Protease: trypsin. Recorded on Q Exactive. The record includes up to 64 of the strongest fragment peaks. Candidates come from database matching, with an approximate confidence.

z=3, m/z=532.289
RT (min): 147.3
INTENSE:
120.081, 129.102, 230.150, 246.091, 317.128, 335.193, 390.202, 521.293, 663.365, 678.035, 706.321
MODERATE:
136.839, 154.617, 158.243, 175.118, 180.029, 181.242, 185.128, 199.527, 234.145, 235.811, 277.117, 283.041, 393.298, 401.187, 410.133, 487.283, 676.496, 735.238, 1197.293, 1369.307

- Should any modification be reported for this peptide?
  No reportable modification.

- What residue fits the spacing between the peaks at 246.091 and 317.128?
  The residue matching the gap of 71.037 is alanine (A), residue mass 71.037.

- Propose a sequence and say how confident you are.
  MNAIFEIIAASVTKS
Confidence: secure
Other possibilities: none

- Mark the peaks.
  335.193 y3; 663.365 y7; 317.128 b3; 246.091 b2; 706.321 b6; 521.293 y5; 120.081 immonium F; 390.202 int IFE; 234.145 y2

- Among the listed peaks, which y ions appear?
  y2, y3, y5 and y7.

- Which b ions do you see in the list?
  b2, b3 and b6.

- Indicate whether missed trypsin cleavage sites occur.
  1, located after K14.

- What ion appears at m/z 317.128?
  m/z 317.128 is labelled b3, which refers to the first 3 residues (MNA), charge 1+.